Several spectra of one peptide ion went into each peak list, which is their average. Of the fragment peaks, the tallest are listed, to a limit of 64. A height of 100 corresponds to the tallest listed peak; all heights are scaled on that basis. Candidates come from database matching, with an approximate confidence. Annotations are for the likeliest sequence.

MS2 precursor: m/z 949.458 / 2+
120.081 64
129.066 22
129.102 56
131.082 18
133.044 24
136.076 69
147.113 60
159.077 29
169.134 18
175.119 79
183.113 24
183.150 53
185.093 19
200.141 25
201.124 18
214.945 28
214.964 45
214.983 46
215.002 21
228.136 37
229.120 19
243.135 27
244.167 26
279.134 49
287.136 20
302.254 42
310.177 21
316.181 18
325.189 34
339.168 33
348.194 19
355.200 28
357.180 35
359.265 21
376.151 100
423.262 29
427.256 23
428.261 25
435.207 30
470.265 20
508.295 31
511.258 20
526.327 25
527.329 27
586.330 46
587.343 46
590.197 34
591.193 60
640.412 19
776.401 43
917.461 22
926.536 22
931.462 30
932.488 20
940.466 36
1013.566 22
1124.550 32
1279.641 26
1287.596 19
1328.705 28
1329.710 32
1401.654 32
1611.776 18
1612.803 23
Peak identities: 175.119 y1, 776.401 y6, 1124.550 y9, 1287.596 y10, 1401.654 y11, 1611.776 y13, 159.077 b2, 287.136 b3, 131.082 a2, 940.466 prec-H2O²⁺, 325.189 int PIN, 120.081 Imm-F, 136.076 Imm-Y, 1612.803 y13 isotope
Match: SAQPINYGYQPLFEDR
Certainty: 0.90
Mods: none
Elemental formula: C86H124N22O27
Share of listed intensity explained: 25%
Cleavages seen: 7 of 15
From protein: Flagellar L-ring protein (flgH, P0A6S0)
Residues the ladder does not order: S1-A2, P4-I5, G8-Q10, P11-D15

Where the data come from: Derived from Escherichia coli. The experiment used HCD for fragmentation.